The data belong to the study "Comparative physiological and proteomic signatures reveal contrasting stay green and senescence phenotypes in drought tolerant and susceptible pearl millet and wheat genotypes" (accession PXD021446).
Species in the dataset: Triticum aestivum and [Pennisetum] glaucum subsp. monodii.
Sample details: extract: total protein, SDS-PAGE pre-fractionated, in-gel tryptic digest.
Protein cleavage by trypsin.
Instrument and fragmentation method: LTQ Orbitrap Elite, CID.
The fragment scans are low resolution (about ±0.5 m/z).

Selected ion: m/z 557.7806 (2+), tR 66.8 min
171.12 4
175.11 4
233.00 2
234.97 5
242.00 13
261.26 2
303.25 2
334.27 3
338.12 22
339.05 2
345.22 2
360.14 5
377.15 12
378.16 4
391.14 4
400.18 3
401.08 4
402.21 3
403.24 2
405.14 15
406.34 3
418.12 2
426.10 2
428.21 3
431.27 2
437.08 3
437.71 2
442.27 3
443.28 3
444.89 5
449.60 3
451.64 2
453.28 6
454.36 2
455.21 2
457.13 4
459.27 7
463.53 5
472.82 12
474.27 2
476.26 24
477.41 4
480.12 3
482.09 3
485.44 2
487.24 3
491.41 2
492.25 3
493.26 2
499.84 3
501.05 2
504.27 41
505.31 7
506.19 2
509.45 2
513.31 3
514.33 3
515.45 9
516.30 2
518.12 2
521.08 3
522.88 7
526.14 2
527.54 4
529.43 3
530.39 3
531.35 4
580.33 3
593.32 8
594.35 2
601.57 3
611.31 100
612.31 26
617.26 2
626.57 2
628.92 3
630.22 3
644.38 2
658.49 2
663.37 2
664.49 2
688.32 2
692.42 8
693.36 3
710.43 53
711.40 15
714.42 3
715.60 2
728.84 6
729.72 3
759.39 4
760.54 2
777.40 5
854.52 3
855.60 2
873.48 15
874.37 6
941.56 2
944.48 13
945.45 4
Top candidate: GLAYVGTDYR
Probability correct: 99%
Monoisotopic mass: 1113.5455 Da | Precursor error: +1.1 ppm | Cleavages seen: 7 of 9 | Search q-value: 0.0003 | Order not fixed by the main ion series: G1-L2, G6-T7
Explained peaks: b2 (171.12), y1 (175.11), b3 (242.00), y2 (338.12), a4 (377.15), b4 (405.14), b4 iso1 (406.34), y3 (453.28), y3 iso1 (454.36), y8^2+ (472.82), a5 (476.26), b5 (504.27), b5 iso1 (505.31), y5-H2O (593.32), y5 (611.31), y5 iso1 (612.31), b7-H2O (644.38), y6-H2O (692.42), y6 (710.43), y6 iso1 (711.40), b8-H2O (759.39), b8-H2O iso1 (760.54), b8 (777.40), y7 (873.48), y7 iso1 (874.37), y8 (944.48), y8 iso1 (945.45)